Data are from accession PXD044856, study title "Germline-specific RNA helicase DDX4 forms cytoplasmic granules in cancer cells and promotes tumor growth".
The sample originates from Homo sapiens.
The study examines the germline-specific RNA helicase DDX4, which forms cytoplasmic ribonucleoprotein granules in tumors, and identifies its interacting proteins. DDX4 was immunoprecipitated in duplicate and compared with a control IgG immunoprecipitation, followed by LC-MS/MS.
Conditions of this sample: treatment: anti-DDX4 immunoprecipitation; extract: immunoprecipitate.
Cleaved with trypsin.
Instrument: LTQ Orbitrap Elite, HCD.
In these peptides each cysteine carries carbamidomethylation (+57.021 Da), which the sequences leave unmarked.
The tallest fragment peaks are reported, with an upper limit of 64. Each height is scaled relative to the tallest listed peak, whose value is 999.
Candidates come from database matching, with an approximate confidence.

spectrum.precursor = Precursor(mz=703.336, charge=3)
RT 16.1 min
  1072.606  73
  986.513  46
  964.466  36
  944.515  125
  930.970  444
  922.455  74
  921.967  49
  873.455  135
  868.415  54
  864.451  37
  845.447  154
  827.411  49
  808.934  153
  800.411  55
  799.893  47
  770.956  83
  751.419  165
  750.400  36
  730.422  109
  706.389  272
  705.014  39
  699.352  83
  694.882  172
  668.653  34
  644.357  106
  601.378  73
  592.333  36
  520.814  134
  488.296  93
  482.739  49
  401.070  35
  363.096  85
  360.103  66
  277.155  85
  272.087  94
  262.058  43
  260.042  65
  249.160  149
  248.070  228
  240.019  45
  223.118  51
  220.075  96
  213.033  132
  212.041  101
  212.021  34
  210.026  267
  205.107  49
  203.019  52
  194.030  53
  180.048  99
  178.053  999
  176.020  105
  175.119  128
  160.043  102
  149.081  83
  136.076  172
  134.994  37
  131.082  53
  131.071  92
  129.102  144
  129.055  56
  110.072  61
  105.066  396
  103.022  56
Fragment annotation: 175.119 -> y1; 488.296 -> y4; 601.378 -> y5; 730.422 -> y6; 845.447 -> y7; 944.515 -> y8; 1072.606 -> y9; 644.357 -> y11++; 694.882 -> y12++; 751.419 -> y13++; 808.934 -> y14++; 873.455 -> y15++; 930.970 -> y16++; 248.070 -> b2; 363.096 -> b3; 864.451 -> y15-H2O++; 921.967 -> y16-H2O++; 922.455 -> y16-NH3++; 220.075 -> a2; 360.103 -> internal-DED
Proposed sequence: SCDEDLTSQKVDELGQKR (confidence 99%)
Mods: only the fixed ones
Formula: C84H142N26O35S
Monoisotopic mass: 2106.9852 Da
Intensity explained: 35%
Bond coverage: 13 of 17
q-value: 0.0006
Taxon: Homo sapiens
Neutral mass: 2106.986 Da
Residues the ladder does not order: S1-C2, S8-Q9, G15-K17